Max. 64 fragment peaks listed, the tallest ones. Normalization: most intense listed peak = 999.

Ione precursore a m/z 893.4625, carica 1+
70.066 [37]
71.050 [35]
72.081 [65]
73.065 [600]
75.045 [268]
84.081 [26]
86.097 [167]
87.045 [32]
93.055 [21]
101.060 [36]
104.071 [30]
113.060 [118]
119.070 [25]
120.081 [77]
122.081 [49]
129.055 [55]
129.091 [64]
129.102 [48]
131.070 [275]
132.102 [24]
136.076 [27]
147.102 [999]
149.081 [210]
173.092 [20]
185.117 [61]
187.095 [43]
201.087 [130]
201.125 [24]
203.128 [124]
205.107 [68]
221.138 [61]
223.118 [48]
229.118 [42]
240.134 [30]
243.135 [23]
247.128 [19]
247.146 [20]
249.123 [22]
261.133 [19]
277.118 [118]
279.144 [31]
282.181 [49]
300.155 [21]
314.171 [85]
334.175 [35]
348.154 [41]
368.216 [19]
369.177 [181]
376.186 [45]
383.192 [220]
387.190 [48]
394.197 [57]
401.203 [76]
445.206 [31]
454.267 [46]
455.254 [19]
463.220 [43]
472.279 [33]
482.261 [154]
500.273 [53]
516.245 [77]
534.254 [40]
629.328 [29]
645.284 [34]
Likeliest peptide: AEISVFEV [secure]
Mods: none; Monoisotopic mass: 892.4542 Da; Error: +1.1 ppm; Bonds covered: 5 of 7; Taxon: Homo sapiens
What each peak is: V immonium 72.081, L/I immonium 86.097, F immonium 120.081, a2 173.092, b2 201.087, y2-H2O 229.118, y2 247.128, b3 314.171, int(SVF) 334.175, y3-H2O 376.186, b4-H2O 383.192, y3 394.197, b4 401.203, int(SVFE) 463.220, a5 472.279, b5-H2O 482.261, b5 500.273, b6-H2O 629.328

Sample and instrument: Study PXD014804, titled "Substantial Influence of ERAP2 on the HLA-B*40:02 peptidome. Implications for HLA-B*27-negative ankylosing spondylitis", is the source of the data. This one is from Homo sapiens. Sample details: strain: HMy2.C1R transfected with HLA-B*40:02; material: B lymphoblastoid cells; extract: HLA class I-bound peptides (W6/32 immunoaffinity, acid elution). Keep in mind that nobody digested this sample with a protease before measuring it. Fragmentation was carried out by HCD, with Q Exactive as the instrument.